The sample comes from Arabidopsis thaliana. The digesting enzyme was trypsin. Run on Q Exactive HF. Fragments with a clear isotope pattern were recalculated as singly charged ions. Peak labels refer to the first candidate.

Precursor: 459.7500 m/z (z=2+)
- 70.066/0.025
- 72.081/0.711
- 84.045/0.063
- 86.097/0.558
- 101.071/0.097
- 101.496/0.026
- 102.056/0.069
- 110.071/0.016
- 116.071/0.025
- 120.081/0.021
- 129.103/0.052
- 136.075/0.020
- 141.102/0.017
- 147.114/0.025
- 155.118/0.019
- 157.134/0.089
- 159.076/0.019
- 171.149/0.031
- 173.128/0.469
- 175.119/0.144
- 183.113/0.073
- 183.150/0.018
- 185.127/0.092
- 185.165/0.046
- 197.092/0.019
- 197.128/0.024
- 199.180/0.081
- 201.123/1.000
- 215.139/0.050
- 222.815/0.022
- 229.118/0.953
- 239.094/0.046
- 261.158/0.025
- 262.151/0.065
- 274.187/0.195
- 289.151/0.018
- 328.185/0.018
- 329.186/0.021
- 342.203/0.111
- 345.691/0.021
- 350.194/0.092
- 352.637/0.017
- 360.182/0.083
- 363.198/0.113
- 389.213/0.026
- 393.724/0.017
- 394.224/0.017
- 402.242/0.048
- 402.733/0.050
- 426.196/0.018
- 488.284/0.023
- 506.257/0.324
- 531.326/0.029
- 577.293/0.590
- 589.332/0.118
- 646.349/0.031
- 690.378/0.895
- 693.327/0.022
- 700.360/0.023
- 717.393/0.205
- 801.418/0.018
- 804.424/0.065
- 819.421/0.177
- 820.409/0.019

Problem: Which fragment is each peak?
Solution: 72.081 imm V | 84.045 imm E-18 | 86.097 imm L/I | 102.056 imm E | 157.134 int LA-28 | 175.119 y1 | 185.127 int LA | 201.123 a2 | 229.118 b2 | 262.151 y2 | 289.151 y5^2 | 328.185 int LAE(+14.02) | 342.203 b3 | 345.691 y6^2 | 363.198 y3 | 506.257 y4 | 577.293 y5 | 690.378 y6 | 819.421 y7

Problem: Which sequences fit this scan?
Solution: VELAE(+14.02)TSR
Confidence: fairly high, 90%
Next best: none

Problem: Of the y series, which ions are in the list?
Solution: y1, y2, y3, y4, y5, y6 and y7.